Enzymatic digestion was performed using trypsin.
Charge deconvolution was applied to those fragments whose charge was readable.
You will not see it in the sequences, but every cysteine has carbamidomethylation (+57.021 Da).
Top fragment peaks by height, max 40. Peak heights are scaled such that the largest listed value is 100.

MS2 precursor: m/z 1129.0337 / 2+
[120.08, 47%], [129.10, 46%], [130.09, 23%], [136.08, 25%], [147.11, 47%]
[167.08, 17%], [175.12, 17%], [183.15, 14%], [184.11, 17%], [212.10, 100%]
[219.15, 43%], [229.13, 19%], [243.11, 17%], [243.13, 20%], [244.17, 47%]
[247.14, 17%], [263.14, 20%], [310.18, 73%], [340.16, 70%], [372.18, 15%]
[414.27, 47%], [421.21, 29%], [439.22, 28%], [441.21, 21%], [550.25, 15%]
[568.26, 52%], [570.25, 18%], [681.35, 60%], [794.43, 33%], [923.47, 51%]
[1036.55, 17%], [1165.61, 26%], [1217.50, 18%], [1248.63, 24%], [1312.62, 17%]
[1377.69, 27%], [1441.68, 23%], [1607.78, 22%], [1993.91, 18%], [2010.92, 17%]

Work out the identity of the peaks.
147.11 is y1, 310.18 is y2, 439.22 is y3, 568.26 is y4, 681.35 is y5, 794.43 is y6, 923.47 is y7, 1036.55 is y8, 1165.61 is y9, 1441.68 is y11, 2010.92 is y16, 247.14 is b2, 129.10 is y1-18, 130.09 is y1-17, 421.21 is y3-18, 550.25 is y4-18, 1248.63 is y10-64, 1377.69 is y11-64, 1607.78 is y13-64, 1993.91 is y16-17, 229.13 is b2-18, 441.21 is b4-17, 219.15 is a2, 184.11 is int PN-28, 212.10 is int PN, 243.11 is int NQ, 243.13 is int EI, 340.16 is int PNQ, 372.18 is int EIE, 570.25 is int PNQTE, 120.08 is F immonium, 136.08 is Y immonium

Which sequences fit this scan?
FVPNQTEEM[Oxidation]EIEILEEYK
Confidence: 99%
Runners-up: none in contention

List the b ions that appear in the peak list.
b2.